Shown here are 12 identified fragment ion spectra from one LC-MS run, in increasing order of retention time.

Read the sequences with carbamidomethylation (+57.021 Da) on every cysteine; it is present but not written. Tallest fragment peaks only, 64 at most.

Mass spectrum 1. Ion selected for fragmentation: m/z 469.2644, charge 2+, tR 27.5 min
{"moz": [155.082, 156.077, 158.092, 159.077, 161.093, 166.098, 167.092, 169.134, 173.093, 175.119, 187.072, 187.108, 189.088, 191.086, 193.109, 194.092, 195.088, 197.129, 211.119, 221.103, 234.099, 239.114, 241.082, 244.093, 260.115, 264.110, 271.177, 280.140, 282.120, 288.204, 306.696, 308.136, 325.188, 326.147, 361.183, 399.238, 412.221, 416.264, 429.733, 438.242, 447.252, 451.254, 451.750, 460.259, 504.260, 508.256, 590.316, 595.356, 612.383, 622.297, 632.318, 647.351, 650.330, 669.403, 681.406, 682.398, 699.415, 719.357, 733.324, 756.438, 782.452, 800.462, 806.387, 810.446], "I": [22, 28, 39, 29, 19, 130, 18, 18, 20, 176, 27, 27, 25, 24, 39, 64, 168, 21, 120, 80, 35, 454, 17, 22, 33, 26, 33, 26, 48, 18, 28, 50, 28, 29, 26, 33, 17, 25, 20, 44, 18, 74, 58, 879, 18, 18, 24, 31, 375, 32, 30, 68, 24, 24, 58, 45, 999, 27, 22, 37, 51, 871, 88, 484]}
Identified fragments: 158.09: y1-NH3; 161.09: internal TS-CO; 169.13: internal PV-CO; 175.12: y1; 189.09: internal TS; 197.13: internal PV; 211.12: a2; 221.10: b2-H2O; 239.11: b2; 271.18: y2-NH3; 288.20: y2; 306.70: y5++; 308.14: b3-H2O; 325.19: internal PVQ; 326.15: b3; 399.24: y3-NH3; 412.22: internal SPVQ; 416.26: y3; 460.26: precursor-H2O++; 504.26: b5-H2O; 595.36: y5-NH3; 612.38: y5; 632.32: b6-H2O; 650.33: b6; 681.41: y6-H2O; 699.42: y6; 782.45: y7-H2O; 800.46: y7
Top hit: HTSPVQIR
How sure: secure
Other candidates: n/a

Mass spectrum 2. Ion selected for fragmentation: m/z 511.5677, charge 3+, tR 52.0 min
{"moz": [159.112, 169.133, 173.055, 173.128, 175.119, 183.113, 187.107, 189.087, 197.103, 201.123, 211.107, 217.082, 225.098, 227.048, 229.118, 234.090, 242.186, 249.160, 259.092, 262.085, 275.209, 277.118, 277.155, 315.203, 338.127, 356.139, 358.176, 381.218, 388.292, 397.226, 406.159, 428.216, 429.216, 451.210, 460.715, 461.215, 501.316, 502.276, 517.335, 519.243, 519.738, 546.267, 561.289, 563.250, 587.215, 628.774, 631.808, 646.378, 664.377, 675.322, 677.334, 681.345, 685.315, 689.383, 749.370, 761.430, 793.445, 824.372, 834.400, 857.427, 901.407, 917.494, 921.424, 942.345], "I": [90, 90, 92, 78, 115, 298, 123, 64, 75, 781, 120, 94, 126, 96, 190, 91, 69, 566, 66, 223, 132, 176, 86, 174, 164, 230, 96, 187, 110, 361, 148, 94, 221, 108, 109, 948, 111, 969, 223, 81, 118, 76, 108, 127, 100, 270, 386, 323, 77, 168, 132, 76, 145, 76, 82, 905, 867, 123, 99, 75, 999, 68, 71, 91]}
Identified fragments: 201.12: y2-NH3; 249.16: a2; 277.16: b2; 315.20: y3; 338.13: internal MSH-H2O; 356.14: internal MSH; 451.21: y8++; 519.74: y9++; 546.27: y5; 563.25: y10++; 587.22: internal PEEAC; 628.77: y11++; 685.32: y12++; 901.41: y8
Top hit: YLMSHPEEACPAK
How sure: secure
Other candidates: n/a

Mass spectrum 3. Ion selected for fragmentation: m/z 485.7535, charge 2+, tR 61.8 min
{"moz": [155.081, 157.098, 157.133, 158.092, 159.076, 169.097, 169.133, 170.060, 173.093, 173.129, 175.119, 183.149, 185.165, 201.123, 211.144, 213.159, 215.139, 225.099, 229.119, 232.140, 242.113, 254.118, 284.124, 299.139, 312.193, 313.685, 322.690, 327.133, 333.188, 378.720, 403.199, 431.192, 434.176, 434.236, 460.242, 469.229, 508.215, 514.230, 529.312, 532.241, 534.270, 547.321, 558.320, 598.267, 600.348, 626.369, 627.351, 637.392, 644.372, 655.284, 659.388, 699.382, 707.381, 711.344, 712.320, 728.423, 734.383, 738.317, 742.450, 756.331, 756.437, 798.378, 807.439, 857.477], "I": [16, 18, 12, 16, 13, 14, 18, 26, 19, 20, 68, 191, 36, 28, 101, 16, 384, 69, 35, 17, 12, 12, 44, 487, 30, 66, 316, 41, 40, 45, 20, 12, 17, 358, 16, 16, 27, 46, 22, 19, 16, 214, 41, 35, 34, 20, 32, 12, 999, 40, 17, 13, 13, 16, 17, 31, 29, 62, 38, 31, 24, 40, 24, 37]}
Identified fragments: 158.09: y1-NH3; 159.08: internal TG; 175.12: y1; 183.15: internal PL-CO; 211.14: internal PL; 215.14: internal LT; 232.14: y2; 299.14: a2; 312.19: internal PLT; 313.69: y6-H2O++; 322.69: y6++; 327.13: b2; 333.19: y3; 434.24: y4; 529.31: y5-H2O; 547.32: y5; 627.35: y6-NH3; 644.37: y6; 807.44: y7
Top hit: YYPLTTGR
How sure: secure
Other candidates: n/a

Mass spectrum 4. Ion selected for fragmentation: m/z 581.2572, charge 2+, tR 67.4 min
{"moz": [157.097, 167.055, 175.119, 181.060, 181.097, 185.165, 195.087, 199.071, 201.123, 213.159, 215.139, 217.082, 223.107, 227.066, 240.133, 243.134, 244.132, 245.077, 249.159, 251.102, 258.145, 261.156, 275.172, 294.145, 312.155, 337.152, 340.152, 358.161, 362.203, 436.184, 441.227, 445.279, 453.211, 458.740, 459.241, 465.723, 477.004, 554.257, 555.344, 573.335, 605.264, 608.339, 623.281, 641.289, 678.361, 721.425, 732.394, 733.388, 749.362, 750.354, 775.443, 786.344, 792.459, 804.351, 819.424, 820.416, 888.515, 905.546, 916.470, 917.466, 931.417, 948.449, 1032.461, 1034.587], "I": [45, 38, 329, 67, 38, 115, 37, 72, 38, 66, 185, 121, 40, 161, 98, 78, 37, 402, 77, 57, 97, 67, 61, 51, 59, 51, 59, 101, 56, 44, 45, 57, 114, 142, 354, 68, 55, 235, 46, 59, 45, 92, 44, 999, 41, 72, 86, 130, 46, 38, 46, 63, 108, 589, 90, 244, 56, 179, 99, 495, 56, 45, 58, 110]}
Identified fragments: 175.12: y1; 217.08: a2; 223.11: internal YS-CO; 227.07: b2-H2O; 245.08: b2; 251.10: internal YS; 340.15: b3-H2O; 358.16: b3; 436.18: y3-NH3; 453.21: y3; 554.26: y4; 623.28: y5-H2O; 641.29: y5; 786.34: y6-H2O; 804.35: y6; 1032.46: y8
Top hit: EDLYSTYDR
How sure: secure
Other candidates: n/a

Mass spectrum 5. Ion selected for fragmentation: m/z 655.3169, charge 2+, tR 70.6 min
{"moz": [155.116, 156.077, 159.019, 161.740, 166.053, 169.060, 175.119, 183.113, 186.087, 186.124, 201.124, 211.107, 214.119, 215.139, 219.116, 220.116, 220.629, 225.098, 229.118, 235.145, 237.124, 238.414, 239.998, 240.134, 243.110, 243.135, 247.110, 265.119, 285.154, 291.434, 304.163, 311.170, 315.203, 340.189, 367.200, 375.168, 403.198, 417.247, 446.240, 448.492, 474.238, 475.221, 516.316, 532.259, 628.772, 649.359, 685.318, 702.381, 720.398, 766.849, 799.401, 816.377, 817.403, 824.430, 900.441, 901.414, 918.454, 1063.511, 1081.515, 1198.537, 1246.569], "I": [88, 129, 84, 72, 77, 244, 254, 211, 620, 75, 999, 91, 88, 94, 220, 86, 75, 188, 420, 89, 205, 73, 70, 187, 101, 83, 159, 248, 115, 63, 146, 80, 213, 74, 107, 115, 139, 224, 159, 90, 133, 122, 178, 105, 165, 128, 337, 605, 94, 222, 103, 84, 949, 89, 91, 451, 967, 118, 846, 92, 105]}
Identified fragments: 175.12: y1; 201.12: a2; 211.11: b2-H2O; 215.14: internal IE-CO; 229.12: b2; 237.12: internal YT-CO; 243.14: internal IE; 247.11: internal YT-H2O; 265.12: internal YT; 304.16: y2; 417.25: y3; 475.22: b4-H2O; 516.32: y4; 532.26: y9-H2O++; 702.38: y6; 799.40: y7-H2O; 817.40: y7; 900.44: y8-H2O; 901.41: y8-NH3; 918.45: y8; 1063.51: y9-H2O; 1081.52: y9
Top hit: EVYTDGEVIER
How sure: secure
Other candidates: n/a

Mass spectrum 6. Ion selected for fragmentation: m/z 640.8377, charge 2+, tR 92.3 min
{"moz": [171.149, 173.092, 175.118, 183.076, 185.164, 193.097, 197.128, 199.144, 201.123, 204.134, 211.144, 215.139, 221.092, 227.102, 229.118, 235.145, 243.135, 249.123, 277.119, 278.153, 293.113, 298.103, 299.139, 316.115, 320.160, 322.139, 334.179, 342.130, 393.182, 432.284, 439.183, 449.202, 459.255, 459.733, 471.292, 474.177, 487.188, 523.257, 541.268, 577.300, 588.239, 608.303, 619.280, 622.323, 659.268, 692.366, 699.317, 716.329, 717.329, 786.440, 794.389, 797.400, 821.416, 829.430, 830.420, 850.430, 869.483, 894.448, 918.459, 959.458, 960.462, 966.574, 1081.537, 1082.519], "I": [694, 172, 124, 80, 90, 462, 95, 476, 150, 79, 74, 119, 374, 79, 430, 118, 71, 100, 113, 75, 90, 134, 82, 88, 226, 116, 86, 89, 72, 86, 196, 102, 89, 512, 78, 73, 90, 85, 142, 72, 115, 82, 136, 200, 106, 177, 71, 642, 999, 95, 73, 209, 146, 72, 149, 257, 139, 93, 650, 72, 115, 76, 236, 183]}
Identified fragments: 171.15: a2; 199.14: b2; 432.28: y4; 459.26: b4; 459.73: y8++; 487.19: internal PEME; 541.27: y9++; 659.27: internal PEMETA; 692.37: y6; 821.42: y7; 918.46: y8; 1081.54: y9
Top hit: VVYPEMETAIK at M+1
How sure: probable
Other candidates: n/a

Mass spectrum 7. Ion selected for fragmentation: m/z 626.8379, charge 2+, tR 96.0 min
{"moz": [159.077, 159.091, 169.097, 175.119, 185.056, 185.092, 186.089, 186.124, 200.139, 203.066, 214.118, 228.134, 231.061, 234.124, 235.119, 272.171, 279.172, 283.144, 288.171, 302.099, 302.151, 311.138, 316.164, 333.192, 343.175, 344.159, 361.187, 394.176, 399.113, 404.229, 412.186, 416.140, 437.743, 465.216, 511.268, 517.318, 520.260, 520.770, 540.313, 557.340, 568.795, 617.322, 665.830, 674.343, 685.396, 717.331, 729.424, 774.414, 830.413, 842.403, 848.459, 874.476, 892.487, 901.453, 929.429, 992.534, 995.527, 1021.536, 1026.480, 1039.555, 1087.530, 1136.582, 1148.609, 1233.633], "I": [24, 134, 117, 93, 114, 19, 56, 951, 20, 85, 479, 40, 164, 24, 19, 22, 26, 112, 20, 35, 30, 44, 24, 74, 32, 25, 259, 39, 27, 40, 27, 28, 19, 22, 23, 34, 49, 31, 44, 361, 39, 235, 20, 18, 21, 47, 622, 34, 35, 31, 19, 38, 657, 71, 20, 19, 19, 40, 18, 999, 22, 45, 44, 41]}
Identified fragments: 169.10: internal AP; 175.12: y1; 186.12: a2; 214.12: b2; 279.17: y5++; 283.14: internal FY-CO; 311.14: internal FY; 333.19: a3; 343.18: b3-H2O; 344.16: b3-NH3; 361.19: b3; 394.18: internal FYT-H2O; 412.19: internal FYT; 437.74: y8-H2O++; 540.31: y5-NH3; 557.34: y5; 729.42: y7; 874.48: y8-H2O; 892.49: y8; 1021.54: y9-H2O; 1039.56: y9
Top hit: NVFYTAPTAIR
How sure: secure
Other candidates: n/a

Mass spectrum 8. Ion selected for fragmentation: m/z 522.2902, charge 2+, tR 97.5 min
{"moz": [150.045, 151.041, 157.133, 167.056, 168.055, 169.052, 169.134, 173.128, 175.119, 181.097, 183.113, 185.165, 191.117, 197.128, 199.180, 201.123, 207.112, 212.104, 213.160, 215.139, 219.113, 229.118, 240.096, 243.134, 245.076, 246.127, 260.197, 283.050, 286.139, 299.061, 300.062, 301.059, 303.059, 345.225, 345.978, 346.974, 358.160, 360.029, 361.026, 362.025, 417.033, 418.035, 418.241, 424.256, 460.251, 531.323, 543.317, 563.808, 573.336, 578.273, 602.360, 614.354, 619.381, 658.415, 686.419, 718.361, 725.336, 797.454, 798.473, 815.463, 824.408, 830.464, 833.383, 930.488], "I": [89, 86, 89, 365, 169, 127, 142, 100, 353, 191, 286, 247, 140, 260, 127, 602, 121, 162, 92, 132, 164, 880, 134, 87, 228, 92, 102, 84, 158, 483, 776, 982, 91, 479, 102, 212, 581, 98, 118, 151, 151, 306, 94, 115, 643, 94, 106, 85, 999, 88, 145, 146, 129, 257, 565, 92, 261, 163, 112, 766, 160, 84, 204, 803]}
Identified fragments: 175.12: y1; 201.12: a2; 215.14: internal EL-CO; 229.12: b2; 243.13: internal EL; 245.08: internal DE; 286.14: internal DAV; 345.23: y3; 358.16: b3; 460.25: y4; 573.34: y5; 686.42: y6; 797.45: y7-H2O; 815.46: y7; 930.49: y8
Top hit: LDELIDAVR
How sure: secure
Other candidates: n/a

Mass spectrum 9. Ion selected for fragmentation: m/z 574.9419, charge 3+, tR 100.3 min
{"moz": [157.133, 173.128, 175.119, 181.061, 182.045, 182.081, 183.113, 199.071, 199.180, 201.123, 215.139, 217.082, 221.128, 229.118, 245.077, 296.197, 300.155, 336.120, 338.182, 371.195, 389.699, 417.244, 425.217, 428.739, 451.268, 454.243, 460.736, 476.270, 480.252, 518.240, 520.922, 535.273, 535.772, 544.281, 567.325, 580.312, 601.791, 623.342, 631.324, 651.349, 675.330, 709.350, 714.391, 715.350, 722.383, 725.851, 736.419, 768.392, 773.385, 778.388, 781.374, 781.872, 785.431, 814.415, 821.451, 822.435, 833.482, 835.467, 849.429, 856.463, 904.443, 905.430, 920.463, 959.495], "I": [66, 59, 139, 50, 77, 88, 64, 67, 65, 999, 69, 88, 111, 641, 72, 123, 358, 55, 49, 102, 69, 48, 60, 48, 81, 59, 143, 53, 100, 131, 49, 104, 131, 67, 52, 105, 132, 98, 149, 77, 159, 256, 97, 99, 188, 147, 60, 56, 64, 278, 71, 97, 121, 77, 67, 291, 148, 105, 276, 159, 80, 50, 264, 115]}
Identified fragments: 175.12: y1; 338.18: y2; 451.27: y3; 480.25: y7++; 535.27: y8-H2O++; 535.77: y8-NH3++; 544.28: y8++; 580.31: y4; 601.79: y9++; 675.33: y10++; 709.35: y5; 725.85: y11++; 781.37: y12-NH3++; 781.87: y12-NH3++ M+1; 822.44: y6; 959.50: y7
Top hit: GSQTFDQHLEELYR
How sure: secure
Other candidates: n/a

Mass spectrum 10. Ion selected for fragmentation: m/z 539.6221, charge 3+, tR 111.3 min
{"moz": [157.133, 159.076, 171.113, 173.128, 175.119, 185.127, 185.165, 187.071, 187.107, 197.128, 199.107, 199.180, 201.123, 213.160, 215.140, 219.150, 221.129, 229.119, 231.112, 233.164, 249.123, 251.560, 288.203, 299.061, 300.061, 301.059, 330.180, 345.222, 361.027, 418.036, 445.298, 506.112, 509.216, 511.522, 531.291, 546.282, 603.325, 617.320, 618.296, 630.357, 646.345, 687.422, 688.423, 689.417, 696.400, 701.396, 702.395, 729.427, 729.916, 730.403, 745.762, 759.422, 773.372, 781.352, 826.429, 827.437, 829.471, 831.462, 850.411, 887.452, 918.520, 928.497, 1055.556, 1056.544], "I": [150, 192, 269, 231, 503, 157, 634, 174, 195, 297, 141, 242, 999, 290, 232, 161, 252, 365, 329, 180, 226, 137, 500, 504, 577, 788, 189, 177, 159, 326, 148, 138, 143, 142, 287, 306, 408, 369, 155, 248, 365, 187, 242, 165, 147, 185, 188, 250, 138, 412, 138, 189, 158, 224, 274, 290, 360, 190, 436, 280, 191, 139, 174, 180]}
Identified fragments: 175.12: y1; 185.17: a2; 213.16: b2; 288.20: y2; 531.29: y4; 630.36: y5; 701.40: y6; 702.40: y6 M+1; 887.45: y8
Top hit: IVVNM(ox)GVGEAVQDIR at M+1
How sure: secure
Other candidates: n/a

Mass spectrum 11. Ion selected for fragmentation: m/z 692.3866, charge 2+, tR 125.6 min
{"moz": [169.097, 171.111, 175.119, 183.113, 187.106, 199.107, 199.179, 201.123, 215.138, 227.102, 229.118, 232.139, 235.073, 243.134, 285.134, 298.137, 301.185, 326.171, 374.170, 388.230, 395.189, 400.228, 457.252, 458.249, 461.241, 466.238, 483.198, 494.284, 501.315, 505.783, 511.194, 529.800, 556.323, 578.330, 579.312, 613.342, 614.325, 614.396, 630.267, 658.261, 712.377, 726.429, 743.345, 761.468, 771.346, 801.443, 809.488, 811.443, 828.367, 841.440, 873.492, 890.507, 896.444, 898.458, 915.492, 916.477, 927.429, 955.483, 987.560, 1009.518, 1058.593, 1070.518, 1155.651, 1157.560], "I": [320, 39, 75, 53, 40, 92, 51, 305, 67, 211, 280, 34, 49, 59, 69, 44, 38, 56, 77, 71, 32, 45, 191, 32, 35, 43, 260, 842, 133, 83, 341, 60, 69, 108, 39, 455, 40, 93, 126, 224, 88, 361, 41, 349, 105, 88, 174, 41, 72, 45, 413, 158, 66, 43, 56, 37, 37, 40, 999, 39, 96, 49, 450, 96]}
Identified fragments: 169.10: internal PA; 175.12: y1; 199.11: internal EP-CO; 201.12: a2; 227.10: internal EP; 229.12: b2; 298.14: internal EPA; 326.17: b3; 374.17: internal PEF; 388.23: y3; 395.19: internal EPAP; 494.28: y8++; 501.32: y4; 529.80: y9++; 578.33: y10++; 614.40: y5; 761.47: y6; 873.49: y7-NH3; 890.51: y7; 987.56: y8; 1058.59: y9; 1155.65: y10
Top hit: VEPAPEFLINVR
How sure: secure
Other candidates: n/a

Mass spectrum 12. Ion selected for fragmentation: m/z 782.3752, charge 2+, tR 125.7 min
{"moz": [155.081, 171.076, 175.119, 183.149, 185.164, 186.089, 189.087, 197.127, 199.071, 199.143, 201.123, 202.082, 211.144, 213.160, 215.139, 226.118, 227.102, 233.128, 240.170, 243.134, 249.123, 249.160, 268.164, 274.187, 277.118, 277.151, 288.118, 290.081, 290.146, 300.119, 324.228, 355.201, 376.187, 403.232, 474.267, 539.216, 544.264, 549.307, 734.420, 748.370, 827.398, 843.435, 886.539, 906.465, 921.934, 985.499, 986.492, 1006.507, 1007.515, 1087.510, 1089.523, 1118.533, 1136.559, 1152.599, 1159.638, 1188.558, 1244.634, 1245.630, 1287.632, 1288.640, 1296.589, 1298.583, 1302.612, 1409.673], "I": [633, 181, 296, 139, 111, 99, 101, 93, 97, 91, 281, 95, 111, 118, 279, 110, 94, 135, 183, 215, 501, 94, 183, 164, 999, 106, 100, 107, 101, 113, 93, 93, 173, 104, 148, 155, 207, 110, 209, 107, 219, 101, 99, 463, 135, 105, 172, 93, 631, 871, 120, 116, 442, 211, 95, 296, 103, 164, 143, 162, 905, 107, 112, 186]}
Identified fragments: 155.08: b2; 175.12: y1; 240.17: a3; 268.16: b3; 288.12: internal ETG; 290.15: y2; 376.19: internal DFL; 403.23: y3; 474.27: y4; 734.42: y6; 906.47: y8; 1007.52: y9; 1136.56: y10; 1296.59: y11; 1409.67: y12
Top hit: GPICETGDFLALDR
How sure: secure
Other candidates: n/a

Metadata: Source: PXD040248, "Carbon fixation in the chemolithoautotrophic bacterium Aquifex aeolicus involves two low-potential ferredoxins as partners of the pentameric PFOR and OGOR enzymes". Sample species: Aquifex aeolicus. Sample conditions: strain: VF5; material: cells; medium: SME mineral medium with thiosulfate under H2/CO2; time: late exponential phase; extract: total protein extract (5% SDS), S-Trap digestion. Digestion enzyme: trypsin. The measurements used Q Exactive as the mass spectrometer and HCD for fragmentation.